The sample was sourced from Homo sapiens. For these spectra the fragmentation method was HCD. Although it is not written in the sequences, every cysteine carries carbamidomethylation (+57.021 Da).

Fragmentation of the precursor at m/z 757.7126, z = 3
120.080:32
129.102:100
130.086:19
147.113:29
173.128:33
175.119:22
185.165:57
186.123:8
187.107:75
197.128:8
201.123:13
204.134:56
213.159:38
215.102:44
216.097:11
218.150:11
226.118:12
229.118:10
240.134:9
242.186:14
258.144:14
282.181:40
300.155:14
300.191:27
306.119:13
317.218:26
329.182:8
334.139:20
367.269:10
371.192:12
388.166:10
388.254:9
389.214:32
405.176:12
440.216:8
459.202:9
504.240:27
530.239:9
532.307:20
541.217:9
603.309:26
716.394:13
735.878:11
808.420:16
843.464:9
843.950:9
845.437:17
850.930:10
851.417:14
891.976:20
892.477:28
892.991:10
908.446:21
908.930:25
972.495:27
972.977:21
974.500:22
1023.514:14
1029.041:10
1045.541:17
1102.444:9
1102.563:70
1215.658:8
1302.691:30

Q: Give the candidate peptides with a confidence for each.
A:
1. DVLKDSGRDYVSQFEGSALGK (near certain, 99%)

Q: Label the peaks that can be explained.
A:
y1-H2O	129.102
a2	187.107
y2	204.134
b2	215.102
imm F	120.080
y1	147.113
a3	300.191
y3	317.218
int(FEG)	334.139
y6	532.307
y1-NH3	130.086
y8	808.420
y10	1023.514
y6-NH3 2+	258.144
int(QFE)	405.176
int(GSA)	216.097
y16 2+	850.930
y4	388.254
y2-H2O	186.123
int(GSAL)	329.182